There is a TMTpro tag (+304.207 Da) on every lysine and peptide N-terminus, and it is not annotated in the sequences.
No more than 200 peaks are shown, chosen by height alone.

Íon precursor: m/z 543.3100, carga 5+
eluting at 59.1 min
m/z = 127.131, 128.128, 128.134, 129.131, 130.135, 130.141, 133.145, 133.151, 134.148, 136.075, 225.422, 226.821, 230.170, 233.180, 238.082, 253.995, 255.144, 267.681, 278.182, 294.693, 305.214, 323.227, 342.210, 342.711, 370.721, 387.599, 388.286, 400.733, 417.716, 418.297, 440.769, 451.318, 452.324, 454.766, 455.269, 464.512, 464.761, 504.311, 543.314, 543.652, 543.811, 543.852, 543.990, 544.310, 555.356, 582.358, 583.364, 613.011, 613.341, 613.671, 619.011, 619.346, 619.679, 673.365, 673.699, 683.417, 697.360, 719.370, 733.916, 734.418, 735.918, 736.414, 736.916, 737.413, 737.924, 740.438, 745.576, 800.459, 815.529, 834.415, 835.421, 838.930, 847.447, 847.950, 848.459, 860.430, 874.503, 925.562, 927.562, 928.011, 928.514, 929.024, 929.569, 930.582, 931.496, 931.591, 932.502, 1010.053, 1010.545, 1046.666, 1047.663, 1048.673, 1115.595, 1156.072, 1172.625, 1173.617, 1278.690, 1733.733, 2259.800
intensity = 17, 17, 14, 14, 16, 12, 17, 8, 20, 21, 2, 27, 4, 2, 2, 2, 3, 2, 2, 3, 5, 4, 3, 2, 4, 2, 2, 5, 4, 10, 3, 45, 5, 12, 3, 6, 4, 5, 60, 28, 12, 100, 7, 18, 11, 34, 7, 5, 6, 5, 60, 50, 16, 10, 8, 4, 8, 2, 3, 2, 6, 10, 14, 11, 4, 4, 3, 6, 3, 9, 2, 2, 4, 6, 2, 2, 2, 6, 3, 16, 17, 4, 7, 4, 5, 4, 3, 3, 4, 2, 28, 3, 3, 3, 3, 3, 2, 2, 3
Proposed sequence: LHQGPALHSVRPAADYLMK, very strong
Molecular formula: C110[13C]14H200N30[15N]4O31S | Theoretical neutral mass: 2711.5191 Da | Intensity explained: 49% | Cleavages seen: 10 of 18 | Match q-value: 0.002 | Organism: Bdellovibrio bacteriovorus | Precursor neutral mass: 2711.514 Da | Residues whose order the peaks leave open: P5-A6, L7-P12, A13-D15
Matched peaks: b15+++ (619.011) | b15+++ isotope (619.346) | y1+ (451.318) | y2+ (582.358) | imm. Y (136.075) | tag reporter (134.148) | tag reporter (127.131) | b15++ isotope (928.514) | tag reporter (133.145) | tag reporter (128.128) | b15++ (928.011) | b15+++ 2nd isotope (619.679) | tag reporter (130.135) | tag reporter (129.131) | tag reporter (128.134) | b6++ (454.766) | tag reporter (130.141) | b2+ (555.356) | b1+ (418.297) | b16+++ (673.365) | b16+++ isotope (673.699) | tag reporter (133.151) | y2+ isotope (583.364) | tag ion (305.214) | y1+ isotope (452.324) | b4++ (370.721) | b3+ (683.417) | b4+ (740.438) | b3++ (342.210) | y7+ (1115.595) | b6++ isotope (455.269) | b2++ (278.182) | b3++ isotope (342.711)

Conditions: Sample species: Bdellovibrio bacteriovorus HD100. The digestion used trypsin. Instrument: Orbitrap Fusion Lumos.